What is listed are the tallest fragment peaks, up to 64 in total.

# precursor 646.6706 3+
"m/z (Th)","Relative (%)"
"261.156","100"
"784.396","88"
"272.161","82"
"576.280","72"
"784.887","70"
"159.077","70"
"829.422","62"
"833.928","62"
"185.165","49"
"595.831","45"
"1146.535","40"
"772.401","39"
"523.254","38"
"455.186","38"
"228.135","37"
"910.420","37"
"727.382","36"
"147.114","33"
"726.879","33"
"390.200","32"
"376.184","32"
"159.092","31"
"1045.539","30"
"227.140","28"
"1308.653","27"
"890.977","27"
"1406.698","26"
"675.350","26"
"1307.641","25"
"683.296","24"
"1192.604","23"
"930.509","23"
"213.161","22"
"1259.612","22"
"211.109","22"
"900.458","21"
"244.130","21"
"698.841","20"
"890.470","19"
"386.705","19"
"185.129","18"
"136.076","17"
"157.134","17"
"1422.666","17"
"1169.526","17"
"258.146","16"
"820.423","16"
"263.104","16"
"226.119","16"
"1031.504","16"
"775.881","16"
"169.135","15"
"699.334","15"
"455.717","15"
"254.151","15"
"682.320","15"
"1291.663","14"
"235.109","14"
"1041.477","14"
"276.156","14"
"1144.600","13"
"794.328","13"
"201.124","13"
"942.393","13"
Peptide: SALVDFDLRTPTVFDNK
Certainty: 99%
Next best: none
Molecular formula: C87H136N22O28 | Monoisotopic mass: 1936.9894 Da | Stretches of unproven order: S1-A2, F6-D7, L8-T10, P11-V13
Fragment assignments:
mz,ion
147.114,y1
159.077,b2
244.130,y2-NH3
254.151,b3-H2O
261.156,y2
272.161,b3
376.184,y3
523.254,y4
595.831,y10(2+)
726.879,y12(2+)
727.382,y12(2+)+i
775.881,y13-NH3(2+)
784.396,y13(2+)
820.423,y7
833.928,y14(2+)
890.470,y15(2+)
890.977,y15(2+)+i
Looks chimeric with: VQWMHIDMAGPVWNEK [z=3] - b2 228.135, y2 276.156, y3 390.200, y4 576.280, y5 675.350, b5 682.320, y6 772.401, y7 829.422, y8 900.458, y9 1031.504, y10 1146.535, b10 1169.526, y11 1259.612

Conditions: The study sought Arabidopsis apoplastic proteases that cleave bacterial flagellin at the C-terminus of the flg22 epitope. Proteins secreted into submerged culture medium were separated by native two-dimensional electrophoresis, active gel pieces were found with a fluorescence-quenching substrate and identified by in-gel digestion proteomics. Flagellin digests made with medium from wild-type and subtilase mutant plants were compared, and the leaf apoplast proteome was compared with the submerged culture medium proteome. Experimental condition: organism: Arabidopsis thaliana; strain: Columbia; material: submerged culture medium; genotype: wild type; medium: B5 liquid medium with 1% sucrose; extract: Lys-C/trypsin digest. The peptides result from digestion with trypsin. The peptide ions were fragmented by HCD; the mass spectrometer was Q Exactive.